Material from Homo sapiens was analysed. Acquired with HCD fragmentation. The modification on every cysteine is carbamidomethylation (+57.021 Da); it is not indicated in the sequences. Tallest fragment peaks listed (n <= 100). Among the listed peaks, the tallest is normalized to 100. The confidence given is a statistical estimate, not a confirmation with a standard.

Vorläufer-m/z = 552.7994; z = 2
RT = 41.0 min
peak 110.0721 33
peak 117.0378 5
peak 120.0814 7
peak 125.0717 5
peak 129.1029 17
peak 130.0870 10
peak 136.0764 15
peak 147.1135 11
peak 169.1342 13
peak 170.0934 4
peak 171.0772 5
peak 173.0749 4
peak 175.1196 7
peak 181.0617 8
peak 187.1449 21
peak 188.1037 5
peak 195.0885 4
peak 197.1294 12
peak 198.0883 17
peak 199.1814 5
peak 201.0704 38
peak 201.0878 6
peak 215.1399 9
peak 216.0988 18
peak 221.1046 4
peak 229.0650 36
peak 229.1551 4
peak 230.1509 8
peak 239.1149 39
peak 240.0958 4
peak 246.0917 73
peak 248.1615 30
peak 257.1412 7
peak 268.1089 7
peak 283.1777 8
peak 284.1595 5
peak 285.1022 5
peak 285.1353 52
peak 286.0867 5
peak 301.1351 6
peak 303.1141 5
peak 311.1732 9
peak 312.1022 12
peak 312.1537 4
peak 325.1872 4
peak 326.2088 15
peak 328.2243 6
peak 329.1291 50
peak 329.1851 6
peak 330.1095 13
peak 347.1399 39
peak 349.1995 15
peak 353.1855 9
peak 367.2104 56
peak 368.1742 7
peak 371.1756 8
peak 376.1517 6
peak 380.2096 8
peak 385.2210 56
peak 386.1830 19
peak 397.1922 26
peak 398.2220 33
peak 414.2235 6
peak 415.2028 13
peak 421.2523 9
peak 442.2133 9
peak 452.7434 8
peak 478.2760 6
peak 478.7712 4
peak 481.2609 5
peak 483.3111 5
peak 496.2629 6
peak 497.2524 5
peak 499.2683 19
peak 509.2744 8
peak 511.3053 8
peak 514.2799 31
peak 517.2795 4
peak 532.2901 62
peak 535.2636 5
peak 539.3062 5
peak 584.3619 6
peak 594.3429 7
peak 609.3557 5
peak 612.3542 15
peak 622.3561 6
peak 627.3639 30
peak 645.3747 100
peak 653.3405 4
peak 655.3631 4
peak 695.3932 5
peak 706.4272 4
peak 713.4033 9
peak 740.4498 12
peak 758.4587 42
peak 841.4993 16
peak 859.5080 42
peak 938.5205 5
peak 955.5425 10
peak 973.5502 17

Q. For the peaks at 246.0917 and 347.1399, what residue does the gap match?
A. The difference is 101.0482, which corresponds to threonine (T), residue mass 101.0477.

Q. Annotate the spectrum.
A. {"y(1) +K": 147.1135, "y(2) +T": 248.1615, "y(3) +H": 385.2210, "y(4) +F": 532.2901, "y(5) +I": 645.3747, "y(6) +I": 758.4587, "y(7) +T": 859.5080, "y(8) +N": 973.5502, "b(2) +MN": 246.0917, "b(3) +T": 347.1399, "y(1)-H2O": 129.1029, "y(1)-NH3": 130.0870, "y(2)-H2O": 230.1509, "y(3)-H2O": 367.2104, "y(4)-H2O": 514.2799, "y(5)-H2O": 627.3639, "y(6)-H2O": 740.4498, "y(7)-H2O": 841.4993, "y(7)-H2O^2+": 421.2523, "y(8)-H2O": 955.5425, "y(8)-H2O^2+": 478.2760, "b(2)-NH3": 229.0650, "b(3)-H2O": 329.1291, "b(3)-NH3": 330.1095, "b(4)-H2O": 442.2133, "internal TI-CO": 187.1449, "internal NT-CO": 188.1037, "internal TI-H2O": 197.1294, "internal NT-H2O": 198.0883, "internal TI": 215.1399, "internal NT": 216.0988, "internal HT-H2O": 221.1046, "internal HT": 239.1149, "internal FH-CO": 257.1412, "internal FH": 285.1353, "internal NTI-H2O": 311.1732, "internal TII": 328.2243, "internal NTI": 329.1851, "internal FHT-H2O": 368.1742, "internal FHT": 386.1830, "internal IFH": 398.2220, "internal IFHT": 499.2683, "internal IIFH": 511.3053, "H immonium": 110.0721, "F immonium": 120.0814}

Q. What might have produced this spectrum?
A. MNTIIFHTK
P(correct): 99%

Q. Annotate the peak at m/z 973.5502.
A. m/z 973.5502 corresponds to y(8), i.e. the last 8 residues (NTIIFHTK), charge 1+.

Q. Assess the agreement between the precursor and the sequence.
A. The calculated m/z is 552.7972, so the error is +4.1 ppm.

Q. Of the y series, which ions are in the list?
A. y1, y2, y3, y4, y5, y6, y7 and y8.

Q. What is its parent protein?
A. Nck-associated protein 1 (NCKAP1, Q9Y2A7), residues 516 to 524.